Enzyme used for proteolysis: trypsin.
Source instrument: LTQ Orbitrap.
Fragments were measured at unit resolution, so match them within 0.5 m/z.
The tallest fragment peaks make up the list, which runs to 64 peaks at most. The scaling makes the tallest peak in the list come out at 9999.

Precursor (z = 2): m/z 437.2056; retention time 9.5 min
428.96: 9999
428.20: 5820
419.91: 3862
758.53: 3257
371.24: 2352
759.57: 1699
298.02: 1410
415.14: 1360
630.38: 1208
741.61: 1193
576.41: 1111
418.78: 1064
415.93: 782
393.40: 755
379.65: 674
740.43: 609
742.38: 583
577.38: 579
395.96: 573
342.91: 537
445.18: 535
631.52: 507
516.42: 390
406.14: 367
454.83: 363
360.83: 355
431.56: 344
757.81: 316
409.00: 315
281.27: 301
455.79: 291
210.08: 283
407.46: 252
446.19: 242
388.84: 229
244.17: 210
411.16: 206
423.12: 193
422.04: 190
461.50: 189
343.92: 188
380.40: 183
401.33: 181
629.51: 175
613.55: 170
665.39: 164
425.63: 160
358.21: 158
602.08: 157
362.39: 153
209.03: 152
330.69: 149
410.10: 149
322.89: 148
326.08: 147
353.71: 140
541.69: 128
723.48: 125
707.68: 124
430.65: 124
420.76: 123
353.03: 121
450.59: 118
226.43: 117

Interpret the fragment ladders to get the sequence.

Precursor: m/z 437.2056; charge: 2+; neutral mass: 872.397 Da.

b fragments, read from the N-terminus, starting with one proton (1.007):
b2 298.02: +297.01 = a mass that would fit C(+57.02) + H
b3 445.18: +147.16 = F
b4 516.42: +71.24 = A
b5 630.38: +113.96 = N
b6 758.53: +128.15 = K/Q
From the end of the b ladder to the whole peptide (MH+, less water): 96.86 = P

Partial sequence: [gap 297.01]FAN(K/Q)P.

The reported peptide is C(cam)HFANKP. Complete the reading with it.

The gap of 297.01 is C(cam)H, calculated 297.090.
Whole peptide: calculated 872.396 Da, measured 872.397.

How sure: probable
Peak labels: 244.17: y2, 298.02: b2, 428.20: prec-18^2+, 445.18: b3, 516.42: b4, 576.41: y5, 630.38: b5, 631.52: b5 M+1, 740.43: b6-18, 758.53: b6, 759.57: b6 M+1